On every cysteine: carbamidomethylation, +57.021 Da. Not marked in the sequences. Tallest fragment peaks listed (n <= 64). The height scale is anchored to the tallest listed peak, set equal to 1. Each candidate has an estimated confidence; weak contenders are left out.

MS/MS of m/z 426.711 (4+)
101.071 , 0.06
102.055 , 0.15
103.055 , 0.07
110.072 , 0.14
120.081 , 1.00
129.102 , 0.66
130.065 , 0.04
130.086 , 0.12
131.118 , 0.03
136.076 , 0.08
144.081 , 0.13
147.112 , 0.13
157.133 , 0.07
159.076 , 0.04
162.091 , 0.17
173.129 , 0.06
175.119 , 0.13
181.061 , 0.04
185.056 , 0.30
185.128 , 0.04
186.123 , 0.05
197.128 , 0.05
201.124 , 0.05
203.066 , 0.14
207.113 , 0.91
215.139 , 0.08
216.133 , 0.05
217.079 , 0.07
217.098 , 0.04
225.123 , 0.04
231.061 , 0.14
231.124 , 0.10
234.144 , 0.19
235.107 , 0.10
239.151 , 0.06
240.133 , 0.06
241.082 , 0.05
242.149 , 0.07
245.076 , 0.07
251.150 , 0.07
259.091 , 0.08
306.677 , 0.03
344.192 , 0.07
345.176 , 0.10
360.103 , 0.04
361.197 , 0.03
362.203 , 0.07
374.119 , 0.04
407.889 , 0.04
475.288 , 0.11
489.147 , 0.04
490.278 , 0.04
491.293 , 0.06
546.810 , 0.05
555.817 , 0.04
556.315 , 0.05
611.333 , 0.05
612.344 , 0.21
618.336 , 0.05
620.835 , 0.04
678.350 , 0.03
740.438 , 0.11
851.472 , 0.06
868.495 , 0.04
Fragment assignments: 147.112 y1+ +K; 234.144 y2+ +S; 362.203 y3+ +Q; 475.288 y4+ +L; 612.344 y5+ +H; 306.677 y5++; 740.438 y6+ +K; 868.495 y7+ +Q; 491.293 y8++ +I; 555.817 y9++ +E; 235.107 b2+ +SF; 129.102 y1-H2O+; 130.086 y1-NH3+; 216.133 y2-H2O+; 344.192 y3-H2O+; 345.176 y3-NH3+; 851.472 y7-NH3+; 546.810 y9-H2O++; 611.333 y10-H2O++; 217.098 b2-H2O+; 207.113 a2+; 203.066 int(DD-CO); 217.079 int(DE-CO); 231.061 int(DD); 241.082 int(EE-H2O); 242.149 int(IQ); 245.076 int(DE); 251.150 int(HL); 259.091 int(EE); 360.103 int(DDE); 374.119 int(DEE); 489.147 int(DDEE); 101.071 immonium Q; 102.055 immonium E; 110.072 immonium H; 120.081 immonium F; 556.315 y9++ isotope
Sequence: SFDDEEIQKHLQSK (0.99)
Modified residues: none
Molecular formula: C73H114N20O27
Calculated monoisotopic mass: 1702.8162 Da
Bond coverage: 10 of 13
Source protein: A-kinase anchor protein 8 (AKAP8, O43823)
Protein positions: 399-412

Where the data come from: In terms of species, the sample is from Homo sapiens. Recorded for this sample: material: primary fibroblasts; treatment: untreated control; extract: nuclear protein fraction; method: LC-MS/MS Q Exactive, data-dependent, label-free. Peptides were generated by digestion with trypsin. Ion dissociation was performed by HCD.